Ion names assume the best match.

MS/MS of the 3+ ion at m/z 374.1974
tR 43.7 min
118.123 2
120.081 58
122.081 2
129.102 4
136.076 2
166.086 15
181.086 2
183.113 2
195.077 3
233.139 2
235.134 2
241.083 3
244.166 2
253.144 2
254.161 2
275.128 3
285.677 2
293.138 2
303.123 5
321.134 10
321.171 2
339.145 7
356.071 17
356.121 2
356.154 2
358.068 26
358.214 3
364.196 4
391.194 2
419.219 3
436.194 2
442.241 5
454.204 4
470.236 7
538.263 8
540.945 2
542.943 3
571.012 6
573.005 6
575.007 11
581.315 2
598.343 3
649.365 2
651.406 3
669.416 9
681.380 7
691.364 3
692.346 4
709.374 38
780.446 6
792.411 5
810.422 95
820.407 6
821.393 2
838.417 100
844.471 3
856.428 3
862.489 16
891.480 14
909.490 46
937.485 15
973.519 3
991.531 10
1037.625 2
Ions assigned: 166.09 y1 +F, 649.37 y5, 862.49 y7 +GR, 991.53 y8 +E, 364.20 b6 2+, 856.43 b7 +E, 844.47 y7-H2O, 973.52 y8-H2O, 241.08 b2-H2O, 454.20 b4-H2O, 709.37 b6-H2O, 838.42 b7-H2O, 937.49 b8-H2O, 442.24 int. EGRV, 120.08 Imm-F
First choice: EEGRVREVF
Confidence: firm, 99%
Intensity explained: 43% | Observed mass: 1119.570 Da

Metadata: Source organism: Homo sapiens. Conditions of this sample: material: primary tumor tissue (sigmoid colon); clinical group: colon adenocarcinoma; extract: HLA class I peptides (W6/32 immunoprecipitation). Note that the peptides were measured with no protease digestion. The peptides were measured on Orbitrap Ascend.